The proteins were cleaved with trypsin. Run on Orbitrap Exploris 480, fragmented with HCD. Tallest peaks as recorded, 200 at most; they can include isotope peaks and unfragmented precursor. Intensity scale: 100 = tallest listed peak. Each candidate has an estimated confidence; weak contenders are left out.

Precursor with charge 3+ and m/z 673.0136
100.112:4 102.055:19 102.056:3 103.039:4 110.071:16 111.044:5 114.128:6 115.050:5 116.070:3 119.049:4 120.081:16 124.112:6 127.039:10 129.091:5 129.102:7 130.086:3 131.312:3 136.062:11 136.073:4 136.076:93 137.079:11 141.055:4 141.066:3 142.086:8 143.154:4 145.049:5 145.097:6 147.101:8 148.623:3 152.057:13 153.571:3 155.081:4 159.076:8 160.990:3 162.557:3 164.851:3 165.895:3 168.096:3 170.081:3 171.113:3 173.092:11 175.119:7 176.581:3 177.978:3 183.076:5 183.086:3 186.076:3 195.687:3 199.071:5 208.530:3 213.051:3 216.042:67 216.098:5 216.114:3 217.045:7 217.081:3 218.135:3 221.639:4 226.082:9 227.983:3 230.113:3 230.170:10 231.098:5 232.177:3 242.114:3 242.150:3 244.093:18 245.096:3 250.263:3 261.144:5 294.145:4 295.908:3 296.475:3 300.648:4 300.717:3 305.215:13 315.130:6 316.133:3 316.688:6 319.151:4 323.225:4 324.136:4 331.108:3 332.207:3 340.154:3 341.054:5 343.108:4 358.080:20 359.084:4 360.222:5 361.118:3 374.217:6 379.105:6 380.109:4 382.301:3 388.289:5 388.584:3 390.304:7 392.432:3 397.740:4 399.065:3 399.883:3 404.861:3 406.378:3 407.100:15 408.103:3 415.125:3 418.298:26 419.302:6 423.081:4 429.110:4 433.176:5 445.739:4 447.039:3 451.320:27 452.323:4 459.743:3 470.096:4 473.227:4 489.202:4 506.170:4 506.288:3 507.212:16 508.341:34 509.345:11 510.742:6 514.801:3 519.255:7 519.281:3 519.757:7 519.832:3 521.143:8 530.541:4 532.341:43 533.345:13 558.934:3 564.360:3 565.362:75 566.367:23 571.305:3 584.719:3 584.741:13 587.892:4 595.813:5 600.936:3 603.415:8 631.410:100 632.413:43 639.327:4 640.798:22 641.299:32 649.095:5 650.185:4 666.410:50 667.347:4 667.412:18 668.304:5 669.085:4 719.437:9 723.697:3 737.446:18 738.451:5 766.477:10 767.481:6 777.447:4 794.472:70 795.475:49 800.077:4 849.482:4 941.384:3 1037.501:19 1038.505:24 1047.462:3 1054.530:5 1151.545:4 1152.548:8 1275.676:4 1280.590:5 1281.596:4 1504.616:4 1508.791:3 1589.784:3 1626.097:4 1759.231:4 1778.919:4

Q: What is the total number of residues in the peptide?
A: Length: 12 residues.

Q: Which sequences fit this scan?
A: [+304.2071]-INVYY[+79.9663]NEATGGK[+304.2071] [very high, 99%]

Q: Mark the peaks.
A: imm. E 102.055, int GG 115.050, imm. Y 136.076, imm. Y isotope 137.079, int TG-H2O 141.066, int AT-CO 145.097, int AT-H2O 155.081, int TG 159.076, int AT 173.092, imm. Y(ph) 216.042, int TGG 216.098, imm. Y(ph) isotope 217.045, int NE-H2O 226.082, int ATG 230.113, int NE 244.093, int NE isotope 245.096, tag ion 305.215, int NEA 315.130, int NEA isotope 316.133, int Y[+79.9663]N 358.080, int Y[+79.9663]N isotope 359.084, y(5)-H2O^2 360.222, int YY[+79.9663]-CO 379.105, a(1) 390.304, int YY[+79.9663] 407.100, int YY[+79.9663] isotope 408.103, b(1) 418.298, b(1) isotope 419.302, y(1) 451.320, y(1) isotope 452.323, int VYY[+79.9663] 506.170, y(2) 508.341, y(2) isotope 509.345, int YY[+79.9663]N 521.143, b(2) 532.341, b(2) isotope 533.345, y(3) 565.362, y(3) isotope 566.367, a(3) 603.415, b(3) 631.410, b(3) isotope 632.413, int YY[+79.9663]NE 650.185, y(4) 666.410, y(4) isotope 667.412, y(5)-H2O 719.437, y(5) 737.446, y(5) isotope 738.451, a(4) 766.477, a(4) isotope 767.481, b(4)-NH3 777.447, b(4) 794.472, b(4) isotope 795.475, b(5) 1037.501, b(5) isotope 1038.505, b(6) 1151.545, b(7) 1280.590, b(7) isotope 1281.596

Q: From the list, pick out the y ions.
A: y1, y2, y3, y4 and y5.

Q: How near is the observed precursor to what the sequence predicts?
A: Using the theoretical m/z of 673.0144, one obtains an error of -1.2 ppm.

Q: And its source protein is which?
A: Tubulin beta-4B chain (TUBB4B, P68371), residues 47 to 58.